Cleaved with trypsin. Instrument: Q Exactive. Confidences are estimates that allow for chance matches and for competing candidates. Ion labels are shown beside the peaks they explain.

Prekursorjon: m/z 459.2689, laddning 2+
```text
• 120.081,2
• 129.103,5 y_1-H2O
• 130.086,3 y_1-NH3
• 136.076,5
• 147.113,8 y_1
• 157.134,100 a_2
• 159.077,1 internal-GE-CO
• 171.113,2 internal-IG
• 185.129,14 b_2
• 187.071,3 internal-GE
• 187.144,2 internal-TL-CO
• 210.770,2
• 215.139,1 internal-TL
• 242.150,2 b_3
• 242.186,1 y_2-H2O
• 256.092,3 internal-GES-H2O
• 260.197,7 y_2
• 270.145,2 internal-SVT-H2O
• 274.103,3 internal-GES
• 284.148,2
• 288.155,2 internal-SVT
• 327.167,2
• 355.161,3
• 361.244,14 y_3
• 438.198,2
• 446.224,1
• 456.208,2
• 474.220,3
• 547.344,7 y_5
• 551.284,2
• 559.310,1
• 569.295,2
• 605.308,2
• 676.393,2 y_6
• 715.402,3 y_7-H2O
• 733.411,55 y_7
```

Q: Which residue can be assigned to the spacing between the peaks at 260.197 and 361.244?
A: The distance between the peaks is 101.047, which fits the residue mass of threonine (T), 101.048.

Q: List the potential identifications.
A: AIGESVTLK, 0.99

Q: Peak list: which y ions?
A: y1, y2, y3, y5, y6 and y7.

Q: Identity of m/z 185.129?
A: m/z 185.129 is labelled b_2, which refers to the first 2 residues (AI), charge 1+.